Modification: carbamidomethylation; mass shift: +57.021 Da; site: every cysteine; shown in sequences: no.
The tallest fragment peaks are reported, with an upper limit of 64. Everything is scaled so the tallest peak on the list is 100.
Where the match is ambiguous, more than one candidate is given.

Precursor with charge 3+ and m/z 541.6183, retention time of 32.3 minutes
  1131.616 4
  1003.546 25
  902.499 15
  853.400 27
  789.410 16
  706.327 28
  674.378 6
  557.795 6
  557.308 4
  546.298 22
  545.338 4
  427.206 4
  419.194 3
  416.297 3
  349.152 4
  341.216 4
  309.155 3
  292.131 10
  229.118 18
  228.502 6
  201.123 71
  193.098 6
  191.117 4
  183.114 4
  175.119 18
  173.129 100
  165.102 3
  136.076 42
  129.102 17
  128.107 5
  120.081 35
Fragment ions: y1 +R (175.12), y3 +LK (416.30), y4 +E (545.34), y5 +E (674.38), y6 +D (789.41), y7 +L (902.50), y8 +T (1003.55), y9 +Q (1131.62), b2 +TV (201.12), y9-H2O^2+ (557.31), y9-NH3^2+ (557.80), b2-H2O (183.11), a2 (173.13), internal LD (229.12), internal YQ (292.13), internal GYQ (349.15), imm Y (136.08)
Best match: TVAGYQTLDEELKR, confident
Modified residues: none
Calculated mass: 1621.8312 Da
Error: +1.2 ppm
Intensity explained: 68%
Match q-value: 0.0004
Organism: Caulobacter vibrioides
Measured neutral mass: 1621.833 Da
Termini: one end was not made by the enzyme

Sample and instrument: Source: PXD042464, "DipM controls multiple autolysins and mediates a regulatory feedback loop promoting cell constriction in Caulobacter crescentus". Source organism: Caulobacter vibrioides. Formaldehyde-crosslinked cells grown in M2G with xylose were lysed (French press, Triton X-100), anti-FLAG magnetic bead pull-down, on-bead trypsin digestion, C18 cleanup, LC-MS/MS on Q Exactive Plus. Recorded for this sample: strain: NA1000 derivative; material: cells; extract: anti-FLAG co-immunoprecipitation after formaldehyde crosslinking. The peptides result from digestion with trypsin. MS instrument: Q Exactive Plus | fragmentation: HCD.